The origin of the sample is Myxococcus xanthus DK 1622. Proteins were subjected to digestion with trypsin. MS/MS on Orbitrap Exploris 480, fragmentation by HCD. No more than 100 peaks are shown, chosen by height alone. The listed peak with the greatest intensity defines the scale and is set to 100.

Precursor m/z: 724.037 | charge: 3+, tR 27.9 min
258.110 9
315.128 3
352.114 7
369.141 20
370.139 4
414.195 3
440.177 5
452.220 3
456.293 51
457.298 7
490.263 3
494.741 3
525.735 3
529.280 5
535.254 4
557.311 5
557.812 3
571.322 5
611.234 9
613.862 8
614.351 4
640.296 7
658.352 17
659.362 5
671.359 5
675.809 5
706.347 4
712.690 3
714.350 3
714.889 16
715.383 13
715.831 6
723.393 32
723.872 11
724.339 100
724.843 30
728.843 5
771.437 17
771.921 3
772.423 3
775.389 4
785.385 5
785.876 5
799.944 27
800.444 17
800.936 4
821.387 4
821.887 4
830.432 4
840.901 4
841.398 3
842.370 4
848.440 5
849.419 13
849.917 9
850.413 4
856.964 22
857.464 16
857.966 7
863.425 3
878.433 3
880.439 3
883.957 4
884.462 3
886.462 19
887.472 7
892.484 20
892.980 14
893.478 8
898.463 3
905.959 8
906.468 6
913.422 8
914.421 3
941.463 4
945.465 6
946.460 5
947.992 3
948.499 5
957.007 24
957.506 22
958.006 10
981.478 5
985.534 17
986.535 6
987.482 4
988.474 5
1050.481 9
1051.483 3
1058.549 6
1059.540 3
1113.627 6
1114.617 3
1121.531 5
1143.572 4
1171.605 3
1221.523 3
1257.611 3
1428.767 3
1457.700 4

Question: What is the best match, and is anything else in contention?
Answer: EQEANGLSDLKVDISDPALR (confident, 99%)

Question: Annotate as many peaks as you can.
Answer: 258.110 = b2, 315.128 = internal EAN, 369.141 = b3-18, 440.177 = b4-18, 456.293 = y4, 457.298 = y4+i, 557.311 = y10^2, 557.812 = y10^2+i, 571.322 = y5, 613.862 = y11^2, 658.352 = y6, 659.362 = y6+i, 714.889 = y13^2, 771.437 = y7, 799.944 = y15^2, 800.444 = y15^2+i, 848.440 = y16-17^2, 856.964 = y16^2, 857.464 = y16^2+i, 857.966 = y16^2+2i, 886.462 = y8, 887.472 = y8+i, 892.484 = y17^2, 892.980 = y17^2+i, 893.478 = y17^2+2i, 947.992 = y18-18^2, 948.499 = y18-17^2, 957.007 = y18^2, 957.506 = y18^2+i, 958.006 = y18^2+2i, 985.534 = y9, 986.535 = y9+i, 1113.627 = y10, 1428.767 = y13

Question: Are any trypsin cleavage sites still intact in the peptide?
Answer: After K11; 1 in total.

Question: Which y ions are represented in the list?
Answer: y4, y5, y6, y7, y8, y9, y10, y11, y13, y15, y16, y17 and y18.

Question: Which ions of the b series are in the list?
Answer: b2.